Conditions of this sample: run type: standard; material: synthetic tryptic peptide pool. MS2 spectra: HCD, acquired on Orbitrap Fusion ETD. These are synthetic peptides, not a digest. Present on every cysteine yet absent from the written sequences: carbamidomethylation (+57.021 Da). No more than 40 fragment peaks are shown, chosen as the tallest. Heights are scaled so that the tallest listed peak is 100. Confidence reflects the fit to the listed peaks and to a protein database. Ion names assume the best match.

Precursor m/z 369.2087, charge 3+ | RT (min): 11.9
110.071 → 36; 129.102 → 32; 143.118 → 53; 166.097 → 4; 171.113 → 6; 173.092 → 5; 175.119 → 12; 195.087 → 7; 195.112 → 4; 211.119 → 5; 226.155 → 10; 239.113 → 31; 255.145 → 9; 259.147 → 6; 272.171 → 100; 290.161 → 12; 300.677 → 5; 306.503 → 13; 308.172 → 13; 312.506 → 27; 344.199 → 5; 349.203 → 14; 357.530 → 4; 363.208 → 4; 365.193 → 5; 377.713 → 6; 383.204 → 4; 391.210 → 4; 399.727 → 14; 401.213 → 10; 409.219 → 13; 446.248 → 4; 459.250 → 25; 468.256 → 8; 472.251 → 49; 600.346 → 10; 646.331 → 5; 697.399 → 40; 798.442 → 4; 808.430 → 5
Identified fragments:
y1: 175.119
y2: 272.171
y3: 401.213
y4: 472.251
y5: 600.346
y5^2: 300.677
y6: 697.399
y6^2: 349.203
y7: 798.442
y7^2: 399.727
y8^2: 468.256
y8^3: 312.506
b2: 171.113
b3: 308.172
b4: 409.219
y2-NH3: 255.145
y3-H2O: 383.204
y8-H2O^2: 459.250
b3-H2O: 290.161
b4-H2O: 391.210
b7-H2O^2: 344.199
a2: 143.118
prec-H2O^3: 363.208
int HT-CO: 211.119
int PK: 226.155
int HT: 239.113
H immonium: 110.071
Candidates, best first:
1. GLHTPKAEPR (very strong)
Molecular formula: C48H80N16O14 | Calculated mass: 1104.6040 Da | Mass error: +0.3 ppm | Precursor neutral mass: 1104.604 Da | Cleavage: one end was not made by the enzyme | Order not fixed by the main ion series: G1-L2